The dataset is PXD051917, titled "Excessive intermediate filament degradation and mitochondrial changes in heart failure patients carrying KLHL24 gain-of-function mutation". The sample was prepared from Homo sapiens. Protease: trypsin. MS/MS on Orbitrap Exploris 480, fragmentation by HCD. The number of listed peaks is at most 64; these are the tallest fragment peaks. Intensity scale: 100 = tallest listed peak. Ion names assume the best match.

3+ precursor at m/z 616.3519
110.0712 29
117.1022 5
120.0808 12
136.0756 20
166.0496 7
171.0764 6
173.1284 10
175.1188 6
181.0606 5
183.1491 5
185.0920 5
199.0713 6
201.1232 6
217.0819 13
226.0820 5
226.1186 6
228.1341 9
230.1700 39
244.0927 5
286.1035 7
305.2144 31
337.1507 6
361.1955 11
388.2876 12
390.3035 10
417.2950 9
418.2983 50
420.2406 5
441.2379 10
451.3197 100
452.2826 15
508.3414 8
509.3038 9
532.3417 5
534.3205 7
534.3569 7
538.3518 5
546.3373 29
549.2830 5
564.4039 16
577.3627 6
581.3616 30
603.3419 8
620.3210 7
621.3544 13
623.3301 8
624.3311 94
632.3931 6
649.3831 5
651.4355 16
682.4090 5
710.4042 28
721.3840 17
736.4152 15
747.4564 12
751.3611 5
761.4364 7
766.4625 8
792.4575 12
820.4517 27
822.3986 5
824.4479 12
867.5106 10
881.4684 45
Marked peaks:
451.3197 → y_1 +K[+304.2071]
564.4039 → y_2 +L
651.4355 → y_3 +S
766.4625 → y_4 +D
867.5106 → y_5 +T
418.2983 → b_1 +[+304.2071]-L
581.3616 → b_2 +Y
710.4042 → b_3 +E
824.4479 → b_4 +N
881.4684 → b_5 +G
390.3035 → a_1
682.4090 → a_3
136.0756 → imm. Y
305.2144 → intact tag
Sequence: [+304.2071]-LYENGVTDSLK[+304.2071] [0.99]
Modifications: a TMTpro tag on the N-terminus and a TMTpro tag on K11; Monoisotopic mass: 1846.0333 Da; Precursor mass error: +0.3 ppm; Intensity explained: 40%; Cleavages seen: 10 of 10; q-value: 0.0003; Protein match: Cytochrome P450 20A1 (CYP20A1, Q6UW02); Protein positions: 126-136